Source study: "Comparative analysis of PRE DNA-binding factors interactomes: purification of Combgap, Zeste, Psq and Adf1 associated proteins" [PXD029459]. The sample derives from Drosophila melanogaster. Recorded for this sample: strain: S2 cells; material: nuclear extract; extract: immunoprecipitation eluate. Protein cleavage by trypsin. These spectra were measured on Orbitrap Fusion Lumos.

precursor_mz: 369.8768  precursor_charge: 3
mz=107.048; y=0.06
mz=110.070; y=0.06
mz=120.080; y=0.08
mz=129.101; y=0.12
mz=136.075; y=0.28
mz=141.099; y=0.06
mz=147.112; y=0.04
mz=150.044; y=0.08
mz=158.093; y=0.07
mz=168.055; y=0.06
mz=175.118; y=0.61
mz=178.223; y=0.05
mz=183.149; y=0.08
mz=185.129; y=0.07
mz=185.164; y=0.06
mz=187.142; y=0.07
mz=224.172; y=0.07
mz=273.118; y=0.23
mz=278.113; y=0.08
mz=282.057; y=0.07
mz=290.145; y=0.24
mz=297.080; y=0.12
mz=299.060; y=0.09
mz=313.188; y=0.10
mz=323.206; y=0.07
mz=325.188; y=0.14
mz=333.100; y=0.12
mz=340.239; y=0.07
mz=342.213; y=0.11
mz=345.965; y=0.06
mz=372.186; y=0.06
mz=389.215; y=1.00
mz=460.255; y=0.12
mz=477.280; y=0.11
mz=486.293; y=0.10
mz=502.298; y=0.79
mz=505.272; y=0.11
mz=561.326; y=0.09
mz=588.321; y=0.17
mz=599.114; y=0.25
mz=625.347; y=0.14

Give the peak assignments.
175.118: y1
290.145: y2
389.215: y3
502.298: y4
342.213: b3
505.272: b4
158.093: y1-NH3
273.118: y2-NH3
372.186: y3-NH3
325.188: b3-NH3
588.321: b5-H2O
477.280: a4
278.113: int. NY
136.075: immonium Y

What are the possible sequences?
KVNYTLVDR
ID confidence: almost certain, 99%

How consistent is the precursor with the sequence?
The theoretical value, m/z 369.8767, yields a relative error of +0.1 ppm.